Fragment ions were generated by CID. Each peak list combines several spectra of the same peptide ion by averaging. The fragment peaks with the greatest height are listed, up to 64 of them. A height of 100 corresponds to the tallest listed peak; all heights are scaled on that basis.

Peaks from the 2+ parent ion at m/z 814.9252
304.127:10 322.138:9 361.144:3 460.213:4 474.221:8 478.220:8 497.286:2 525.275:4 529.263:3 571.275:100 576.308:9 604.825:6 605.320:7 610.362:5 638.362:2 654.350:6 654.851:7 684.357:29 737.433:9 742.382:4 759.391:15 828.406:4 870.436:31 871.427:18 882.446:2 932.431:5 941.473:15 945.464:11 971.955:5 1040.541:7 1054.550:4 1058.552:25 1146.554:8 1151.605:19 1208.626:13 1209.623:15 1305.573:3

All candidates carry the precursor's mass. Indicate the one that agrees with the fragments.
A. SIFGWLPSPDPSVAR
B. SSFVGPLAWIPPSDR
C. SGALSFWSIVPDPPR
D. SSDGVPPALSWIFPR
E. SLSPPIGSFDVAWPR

B; SSFVGPLAWIPPSDR.

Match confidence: secure, 99%
Peak assignments: y5 (571.275) | y7 (870.436) | y6 (684.357) | b10 (1058.552) | y10 (1151.605) | y7 iso1 (871.427) | b8 (759.391) | y11 iso1 (1209.623) | y8 (941.473) | y11 (1208.626) | b9 (945.464) | b3-H2O (304.127) | y10^2+ (576.308) | b3 (322.138) | b5 (478.220) | y4 (474.221) | y11^2+ iso1 (605.320) | y12^2+ iso1 (654.851) | b10-H2O (1040.541) | y11^2+ (604.825) | y12^2+ (654.350) | y9 (1054.550) | b5-H2O (460.213)